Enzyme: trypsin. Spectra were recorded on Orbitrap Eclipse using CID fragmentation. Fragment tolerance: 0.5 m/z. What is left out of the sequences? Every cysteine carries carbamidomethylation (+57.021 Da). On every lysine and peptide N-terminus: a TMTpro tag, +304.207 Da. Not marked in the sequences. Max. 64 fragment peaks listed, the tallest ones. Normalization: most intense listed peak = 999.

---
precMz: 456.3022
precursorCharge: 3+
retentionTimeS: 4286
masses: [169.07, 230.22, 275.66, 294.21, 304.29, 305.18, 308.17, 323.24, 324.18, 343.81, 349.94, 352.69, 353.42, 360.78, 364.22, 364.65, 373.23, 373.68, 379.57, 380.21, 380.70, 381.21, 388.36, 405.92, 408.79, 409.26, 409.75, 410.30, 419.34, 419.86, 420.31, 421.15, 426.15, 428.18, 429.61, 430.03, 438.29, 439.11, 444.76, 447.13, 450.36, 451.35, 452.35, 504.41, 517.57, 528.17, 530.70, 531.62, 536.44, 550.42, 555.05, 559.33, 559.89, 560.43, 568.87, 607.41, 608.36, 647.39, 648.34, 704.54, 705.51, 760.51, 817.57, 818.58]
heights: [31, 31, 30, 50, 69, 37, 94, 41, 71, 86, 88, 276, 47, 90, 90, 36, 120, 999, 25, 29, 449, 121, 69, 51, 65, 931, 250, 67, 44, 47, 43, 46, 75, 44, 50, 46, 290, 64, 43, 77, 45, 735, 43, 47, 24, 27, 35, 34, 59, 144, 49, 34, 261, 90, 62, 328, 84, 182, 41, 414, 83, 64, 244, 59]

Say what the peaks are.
[(451.35, "y1"), (550.42, "y2"), (607.41, "y3"), (360.78, "y4++"), (647.39, "b4"), (324.18, "b4++"), (760.51, "b5"), (380.70, "b5++"), (817.57, "b6"), (409.26, "b6++"), (452.35, "y1 13C"), (608.36, "y3 13C"), (648.34, "b4 13C"), (818.58, "b6 13C")]

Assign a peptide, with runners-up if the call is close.
GTALLGVK, 98%

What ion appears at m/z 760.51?
For m/z 760.51, the assignment is b5: the first 5 residues (GTALL), charge 1+.

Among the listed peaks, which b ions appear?
b4, b5 and b6.